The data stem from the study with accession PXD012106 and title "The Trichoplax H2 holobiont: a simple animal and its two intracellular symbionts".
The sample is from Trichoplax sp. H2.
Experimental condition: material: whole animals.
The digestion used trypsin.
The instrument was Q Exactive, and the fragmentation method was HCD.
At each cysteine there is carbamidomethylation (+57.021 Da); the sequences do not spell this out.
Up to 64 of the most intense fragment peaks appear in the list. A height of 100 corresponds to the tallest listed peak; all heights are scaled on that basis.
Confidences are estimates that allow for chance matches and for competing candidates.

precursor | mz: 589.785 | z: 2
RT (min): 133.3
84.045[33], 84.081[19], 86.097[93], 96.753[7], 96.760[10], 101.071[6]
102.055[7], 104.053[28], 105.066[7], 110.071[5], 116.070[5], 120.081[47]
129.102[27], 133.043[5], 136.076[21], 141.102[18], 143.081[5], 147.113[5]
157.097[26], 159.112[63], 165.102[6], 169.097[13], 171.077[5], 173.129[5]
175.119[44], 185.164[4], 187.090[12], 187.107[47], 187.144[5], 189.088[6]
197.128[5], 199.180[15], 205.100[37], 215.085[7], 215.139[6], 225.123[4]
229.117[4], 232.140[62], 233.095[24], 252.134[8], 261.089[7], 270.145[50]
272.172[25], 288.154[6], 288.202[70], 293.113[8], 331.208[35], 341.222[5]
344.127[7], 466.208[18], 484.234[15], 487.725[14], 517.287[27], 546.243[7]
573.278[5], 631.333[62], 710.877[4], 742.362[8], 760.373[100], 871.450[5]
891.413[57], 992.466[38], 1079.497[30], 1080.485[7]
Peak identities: 84.045 imm E-H2O, 102.055 imm E, 104.053 imm M, 129.102 int VG-CO, 157.097 int VG, 159.112 a2, 169.097 b2-H2O, 171.077 int ST-H2O, 175.119 y1, 187.107 b2, 189.088 int ST, 205.100 int TM-CO, 215.085 int TM-H2O, 232.140 y2, 233.095 int TM, 261.089 int ME, 270.145 b3-H2O, 288.154 b3, 331.208 y3, 487.725 y8-H2O^2+, 517.287 y4, 631.333 y5, 742.362 y6-H2O, 760.373 y6, 891.413 y7, 992.466 y8, 1079.497 y9
Likeliest peptide: VSTMENWVGR (confident)
Share of listed intensity explained: 63% | Backbone bonds with an ion: 9 of 9 | From protein: Dyp-type peroxidase (TRIADDRAFT_20245, B3RLX2) | Protein positions: 184-193 | Order taken from the database: none